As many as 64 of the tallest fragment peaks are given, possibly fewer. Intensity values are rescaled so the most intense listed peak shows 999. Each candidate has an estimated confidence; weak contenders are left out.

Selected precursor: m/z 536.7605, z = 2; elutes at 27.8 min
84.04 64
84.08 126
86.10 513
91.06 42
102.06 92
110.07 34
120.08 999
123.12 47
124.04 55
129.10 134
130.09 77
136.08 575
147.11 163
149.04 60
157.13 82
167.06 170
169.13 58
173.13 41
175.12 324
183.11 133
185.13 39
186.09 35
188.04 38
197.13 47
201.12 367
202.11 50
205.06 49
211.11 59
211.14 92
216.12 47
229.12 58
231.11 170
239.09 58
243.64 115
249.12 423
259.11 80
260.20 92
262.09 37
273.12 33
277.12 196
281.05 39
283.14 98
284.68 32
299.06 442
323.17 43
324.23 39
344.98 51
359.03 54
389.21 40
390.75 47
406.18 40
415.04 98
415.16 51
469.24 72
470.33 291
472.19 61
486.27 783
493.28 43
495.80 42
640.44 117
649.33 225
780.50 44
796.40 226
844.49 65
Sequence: EFFYPVDR
Conf.: very high, 99%
Elemental formula: C52H69N11O14; Calculated mass: 1071.5025 Da; Bonds covered: 5 of 7; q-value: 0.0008; Source protein: Putative creatinine amidohydrolase (Cst_c10320, L7VIX2); Taxon: Thermoclostridium stercorarium; Order taken from the database: E1-F2, V6-D7
Interpreted peaks:
120.08: Imm-F
486.27: y4
136.08: Imm-Y
249.12: a2
175.12: y1
796.40: y6
649.33: y5
277.12: b2
243.64: y4(2+)
102.06: a1
259.11: b2-18
469.24: y4-17
84.04: Imm-E-18
169.13: internal PV-28
197.13: internal PV
389.21: y3
406.18: b3-18
273.12: y2-17

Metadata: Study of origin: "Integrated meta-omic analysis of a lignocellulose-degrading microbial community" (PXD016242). Experimental condition: organism: SEM1b microbial consortium (Ruminiclostridium thermocellum, Coprothermobacter proteolyticus, Methanothermobacter thermautotrophicus and others); material: cells from culture; medium: spruce cellulose medium; time: 13 h. Digested with trypsin. Note that the data were acquired on Q Exactive with HCD fragmentation.